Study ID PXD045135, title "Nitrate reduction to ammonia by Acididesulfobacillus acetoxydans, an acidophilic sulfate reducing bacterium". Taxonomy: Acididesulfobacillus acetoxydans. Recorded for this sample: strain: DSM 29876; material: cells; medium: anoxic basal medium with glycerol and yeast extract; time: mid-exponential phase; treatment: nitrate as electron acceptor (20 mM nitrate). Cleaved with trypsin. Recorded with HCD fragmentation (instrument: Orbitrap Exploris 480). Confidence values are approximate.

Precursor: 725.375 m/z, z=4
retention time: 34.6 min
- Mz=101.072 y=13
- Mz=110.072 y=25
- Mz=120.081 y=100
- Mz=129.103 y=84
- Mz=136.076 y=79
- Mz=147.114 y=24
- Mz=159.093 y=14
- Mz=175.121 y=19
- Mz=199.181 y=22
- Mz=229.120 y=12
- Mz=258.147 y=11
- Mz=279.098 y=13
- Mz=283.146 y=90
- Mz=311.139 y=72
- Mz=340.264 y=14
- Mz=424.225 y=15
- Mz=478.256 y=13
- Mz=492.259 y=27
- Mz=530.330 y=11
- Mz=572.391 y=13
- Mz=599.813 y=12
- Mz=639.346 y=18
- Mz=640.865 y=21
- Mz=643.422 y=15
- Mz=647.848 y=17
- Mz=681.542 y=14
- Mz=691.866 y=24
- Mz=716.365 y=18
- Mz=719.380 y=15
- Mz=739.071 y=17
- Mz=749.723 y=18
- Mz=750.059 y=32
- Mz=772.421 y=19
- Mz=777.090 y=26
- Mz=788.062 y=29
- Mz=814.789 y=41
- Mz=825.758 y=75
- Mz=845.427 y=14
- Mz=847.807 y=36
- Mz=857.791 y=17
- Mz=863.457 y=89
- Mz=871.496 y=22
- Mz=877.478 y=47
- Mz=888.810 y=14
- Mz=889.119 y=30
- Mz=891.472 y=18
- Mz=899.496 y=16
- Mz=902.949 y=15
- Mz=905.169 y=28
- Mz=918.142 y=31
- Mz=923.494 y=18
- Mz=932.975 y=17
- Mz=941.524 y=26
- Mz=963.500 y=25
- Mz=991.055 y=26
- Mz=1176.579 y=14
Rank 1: FYLLDTHYRSPLDFDDEKLALAQK
Posterior probability: 0.90
Other candidates: nothing close
Molecular formula: C134H200N32O40
Calculated mass: 2897.4600 Da
Bonds covered: 10 of 23
Protein's organism: Acididesulfobacillus acetoxydans
Neutral mass: 2897.471 Da
Residues whose order the peaks leave open: F1-Y2, T6-Y8, S10-D13, F14-K18, A20-Q23
What each peak is:
m/z 101.072: imm. Q
m/z 110.072: imm. H
m/z 120.081: imm. F
m/z 129.103: y1-H2O
m/z 136.076: imm. Y
m/z 147.114: y1
m/z 229.120: LD internal
m/z 258.147: y2-NH3
m/z 283.146: a2
m/z 311.139: b2
m/z 424.225: b3
m/z 530.330: y5
m/z 639.346: y11²⁺
m/z 643.422: y6
m/z 647.848: y22⁴⁺
m/z 749.723: y19³⁺
m/z 750.059: y19³⁺ iso1
m/z 788.062: y20³⁺
m/z 825.758: y21³⁺
m/z 845.427: y15²⁺
m/z 863.457: y22³⁺
m/z 918.142: b23³⁺
m/z 923.494: y16²⁺
m/z 1176.579: b19-NH3²⁺